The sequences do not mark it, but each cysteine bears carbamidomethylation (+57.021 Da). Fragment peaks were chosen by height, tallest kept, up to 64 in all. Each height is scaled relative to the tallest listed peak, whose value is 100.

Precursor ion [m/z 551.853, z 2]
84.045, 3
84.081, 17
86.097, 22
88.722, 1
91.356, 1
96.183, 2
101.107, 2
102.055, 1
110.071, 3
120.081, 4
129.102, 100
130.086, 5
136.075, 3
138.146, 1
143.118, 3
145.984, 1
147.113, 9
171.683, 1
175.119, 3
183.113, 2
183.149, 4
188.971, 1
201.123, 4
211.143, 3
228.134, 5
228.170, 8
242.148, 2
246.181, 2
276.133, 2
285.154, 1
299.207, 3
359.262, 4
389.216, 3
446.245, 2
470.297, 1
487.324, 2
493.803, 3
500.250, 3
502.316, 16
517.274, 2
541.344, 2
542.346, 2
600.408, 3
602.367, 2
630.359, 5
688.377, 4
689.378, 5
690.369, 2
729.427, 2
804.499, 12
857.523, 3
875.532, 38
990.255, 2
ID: VKAGFLQLVK (0.99)
Molecular formula: C53H91N13O12
Calculated mass: 1101.6910 Da
Share of listed intensity explained: 79%
Protein match: Purine nucleoside phosphorylase (BATR1942_10025, A0ABN3ZAJ5)
Position in protein: 255-264
Taxon: Bacillus atrophaeus
Observed mass: 1101.691 Da
Stretches of unproven order: G4-F5
Peak annotations: immonium Q-NH3 84.045 | immonium K-NH3 84.081 | immonium L/I 86.097 | immonium K 101.107 | immonium F 120.081 | y1-H2O 129.102 | y1-NH3 130.086 | y1 147.113 | b2-NH3 211.143 | b2 228.170 | int LQ 242.148 | y2 246.181 | int AGF 276.133 | b3 299.207 | y3 359.262 | int FLQ 389.216 | y4-NH3 470.297 | y4 487.324 | y9-NH3^2 493.803 | y9^2 502.316 | y5 600.408 | y7 804.499 | b8 857.523 | y8 875.532

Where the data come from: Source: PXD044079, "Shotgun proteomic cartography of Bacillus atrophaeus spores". The sample was obtained from Bacillus atrophaeus ATCC 9372. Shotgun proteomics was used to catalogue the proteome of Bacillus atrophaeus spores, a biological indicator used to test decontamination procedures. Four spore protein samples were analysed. Recorded for this sample: strain: ATCC 9372; material: spores; extract: SDS-PAGE single band, trypsin digest. The enzyme used for digestion was trypsin. Instrument used: Q Exactive HF.